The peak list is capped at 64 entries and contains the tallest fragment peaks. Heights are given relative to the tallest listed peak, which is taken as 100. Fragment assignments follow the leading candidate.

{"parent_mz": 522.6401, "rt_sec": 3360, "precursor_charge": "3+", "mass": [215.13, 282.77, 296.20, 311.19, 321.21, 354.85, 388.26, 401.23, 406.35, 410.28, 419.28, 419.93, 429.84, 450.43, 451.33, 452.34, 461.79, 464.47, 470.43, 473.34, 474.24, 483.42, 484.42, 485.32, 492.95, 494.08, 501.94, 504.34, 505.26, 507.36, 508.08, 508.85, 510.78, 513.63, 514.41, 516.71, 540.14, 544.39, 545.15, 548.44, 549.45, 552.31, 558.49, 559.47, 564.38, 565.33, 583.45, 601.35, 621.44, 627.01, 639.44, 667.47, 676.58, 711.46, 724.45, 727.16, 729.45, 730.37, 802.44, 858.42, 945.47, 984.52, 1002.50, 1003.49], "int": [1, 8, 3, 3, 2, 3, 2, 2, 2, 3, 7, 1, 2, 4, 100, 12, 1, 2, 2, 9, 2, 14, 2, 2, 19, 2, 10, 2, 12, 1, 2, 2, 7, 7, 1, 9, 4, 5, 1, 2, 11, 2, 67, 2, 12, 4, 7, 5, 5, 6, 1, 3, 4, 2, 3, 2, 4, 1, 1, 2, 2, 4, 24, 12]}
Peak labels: 451.33 = y1, 564.38 = y2, 282.77 = y2^2+, 621.44 = y3, 311.19 = y3^2+, 354.85 = y4^2+, 419.28 = y5^2+, 483.42 = y6^2+, 627.01 = y9^2+, 676.58 = y10^2+, 401.23 = b4, 601.35 = b6, 729.45 = b7, 858.42 = b8, 429.84 = b8^2+, 945.47 = b9, 473.34 = b9^2+, 1002.50 = b10, 501.94 = b10^2+, 558.49 = b11^2+, 296.20 = b3-H2O, 984.52 = b10-H2O, 492.95 = b10-H2O^2+, 549.45 = b11-H2O^2+, 516.71 = p-H2O^3+, 452.34 = y1 M+1, 565.33 = y2 M+1, 730.37 = b7 M+1, 1003.49 = b10 M+1
Best match: LTVSSLQESGLK[TMTpro], probability 99%
PTMs: a TMTpro tag on K12; Calculated monoisotopic mass: 1564.8997 Da; Explained intensity: 79%; Bond coverage: 9 of 11; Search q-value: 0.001; Protein match: Filamin-A (FLNA, P21333); Precursor neutral mass: 1564.898 Da

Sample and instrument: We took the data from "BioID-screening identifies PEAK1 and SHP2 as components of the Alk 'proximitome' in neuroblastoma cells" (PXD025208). Origin (species): Homo sapiens. The sample: strain: neuroblastoma cell line expressing inducible ALK-BirA*; material: cells; extract: streptavidin pull-down of biotinylated proteins. The protease used was trypsin. Spectra from Orbitrap Fusion Lumos, fragmentation method CID. The fragment scans are low resolution (about ±0.5 m/z).